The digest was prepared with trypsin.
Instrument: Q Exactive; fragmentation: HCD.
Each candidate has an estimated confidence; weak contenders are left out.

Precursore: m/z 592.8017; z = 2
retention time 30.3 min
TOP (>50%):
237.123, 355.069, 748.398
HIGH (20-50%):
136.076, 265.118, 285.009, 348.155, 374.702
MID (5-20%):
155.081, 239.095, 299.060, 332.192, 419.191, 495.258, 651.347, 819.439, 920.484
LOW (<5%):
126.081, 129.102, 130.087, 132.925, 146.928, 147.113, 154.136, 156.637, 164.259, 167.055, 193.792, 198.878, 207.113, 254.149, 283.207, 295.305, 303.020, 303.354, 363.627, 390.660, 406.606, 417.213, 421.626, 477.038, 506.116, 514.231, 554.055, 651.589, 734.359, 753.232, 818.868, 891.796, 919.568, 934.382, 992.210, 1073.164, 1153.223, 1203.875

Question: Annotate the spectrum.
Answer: 147.113 (y1); 332.192 (y3); 495.258 (y4); 651.347 (y6); 748.398 (y7); 374.702 (y7^2); 819.439 (y8); 920.484 (y9); 265.118 (b2); 129.102 (y1-H2O); 130.087 (y1-NH3); 348.155 (b3-H2O); 419.191 (b4-H2O); 237.123 (a2); 155.081 (int. PG); 254.149 (int. PGV); 417.213 (int. PGVY); 136.076 (immonium Y)

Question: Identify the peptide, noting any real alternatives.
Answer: TYTAPGVYNAK
Conf.: 0.99